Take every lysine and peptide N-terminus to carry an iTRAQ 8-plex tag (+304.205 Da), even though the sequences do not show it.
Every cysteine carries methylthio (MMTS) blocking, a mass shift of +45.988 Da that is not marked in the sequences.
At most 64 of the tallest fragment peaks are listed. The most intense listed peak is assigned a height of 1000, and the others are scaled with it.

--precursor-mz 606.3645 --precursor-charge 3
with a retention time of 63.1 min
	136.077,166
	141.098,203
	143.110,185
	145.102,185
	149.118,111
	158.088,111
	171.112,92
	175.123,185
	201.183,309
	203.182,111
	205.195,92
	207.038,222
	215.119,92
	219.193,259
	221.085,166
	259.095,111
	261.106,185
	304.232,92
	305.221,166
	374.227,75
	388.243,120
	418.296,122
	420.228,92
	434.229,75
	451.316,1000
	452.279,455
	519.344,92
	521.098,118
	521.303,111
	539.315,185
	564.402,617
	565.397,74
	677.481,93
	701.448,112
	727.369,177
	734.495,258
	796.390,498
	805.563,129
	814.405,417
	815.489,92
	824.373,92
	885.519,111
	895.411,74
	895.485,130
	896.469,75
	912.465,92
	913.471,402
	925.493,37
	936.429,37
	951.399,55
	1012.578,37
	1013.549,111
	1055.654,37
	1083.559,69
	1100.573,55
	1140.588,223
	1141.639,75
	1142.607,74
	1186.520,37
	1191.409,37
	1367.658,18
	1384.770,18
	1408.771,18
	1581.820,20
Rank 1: FSMGSVVAGLLK, probability 0.99
Calculated monoisotopic mass: 1816.0742 Da
Explained intensity: 46%
Bond coverage: 9 of 11
Organism: Homo sapiens
Labelled peaks: 451.32 [y1], 564.40 [y2], 796.39 [b5-H2O], 452.28 [b1], 814.41 [b5], 913.47 [b6], 734.50 [y4], 1140.59 [b9], 539.32 [b2], 727.37 [b4], 521.30 [b2-H2O], 677.48 [y3], 171.11 [VA internal]

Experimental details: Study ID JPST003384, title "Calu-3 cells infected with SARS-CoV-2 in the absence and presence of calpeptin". Source species: Homo sapiens. Sample details: strain: Calu-3; material: cells. The protease here was trypsin. The mass spectrometer used for acquisition was TripleTOF 5600.